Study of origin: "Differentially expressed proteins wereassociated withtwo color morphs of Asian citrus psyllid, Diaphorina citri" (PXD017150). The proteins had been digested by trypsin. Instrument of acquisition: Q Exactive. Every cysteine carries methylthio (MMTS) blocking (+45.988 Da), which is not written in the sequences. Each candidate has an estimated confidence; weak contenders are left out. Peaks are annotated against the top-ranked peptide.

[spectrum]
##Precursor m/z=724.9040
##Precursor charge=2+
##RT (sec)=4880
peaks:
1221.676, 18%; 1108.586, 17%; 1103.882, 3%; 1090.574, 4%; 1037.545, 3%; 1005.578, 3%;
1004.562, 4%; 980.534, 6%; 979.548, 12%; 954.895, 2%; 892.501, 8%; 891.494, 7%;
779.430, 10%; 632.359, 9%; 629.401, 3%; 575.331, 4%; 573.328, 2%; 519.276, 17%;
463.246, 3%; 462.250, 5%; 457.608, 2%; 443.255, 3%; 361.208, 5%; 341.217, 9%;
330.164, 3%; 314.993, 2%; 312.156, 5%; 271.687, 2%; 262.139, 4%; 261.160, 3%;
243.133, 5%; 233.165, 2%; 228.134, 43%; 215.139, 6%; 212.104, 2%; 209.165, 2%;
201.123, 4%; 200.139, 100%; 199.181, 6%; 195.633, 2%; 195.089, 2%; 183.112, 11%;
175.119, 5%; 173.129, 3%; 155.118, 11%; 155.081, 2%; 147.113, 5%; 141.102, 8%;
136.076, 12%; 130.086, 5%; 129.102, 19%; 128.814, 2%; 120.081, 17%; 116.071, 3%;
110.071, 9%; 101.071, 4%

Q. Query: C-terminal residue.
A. K = lysine.

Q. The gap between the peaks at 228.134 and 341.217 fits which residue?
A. The gap equals 113.083 and corresponds to leucine or isoleucine (L/I), which has a residue mass of 113.084.

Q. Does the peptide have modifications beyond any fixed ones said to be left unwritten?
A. No, nothing to report.

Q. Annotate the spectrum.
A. y1 +K (147.113), y2 +D (262.139), y3 +V (361.208), y4 +T (462.250), y5 +G (519.276), y6 +L (632.359), y7 +F (779.430), y8 +L (892.501), y9 +S (979.548), y10 +E (1108.586), y11 +I (1221.676), b2 +NI (228.134), b3 +I (341.217), y1-H2O (129.102), y1-NH3 (130.086), y10-H2O (1090.574), a2 (200.139), internal SL-CO (173.129), internal SL-H2O (183.112), internal SL (201.123), internal IE-CO (215.139), internal LF-CO (233.165), internal IE (243.133), internal LF (261.160), internal IES-H2O (312.156), internal IES (330.164), Imm-F (120.081)

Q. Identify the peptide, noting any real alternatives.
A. NIIESLFLGTVDK
Confidence: 0.99

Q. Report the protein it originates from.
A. Spermine oxidase-like isoform X1 (LOC103519269, A0A1S4EN64), residues 307 to 319.

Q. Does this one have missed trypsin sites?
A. Zero missed sites.

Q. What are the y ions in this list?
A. y1, y2, y3, y4, y5, y6, y7, y8, y9, y10 and y11.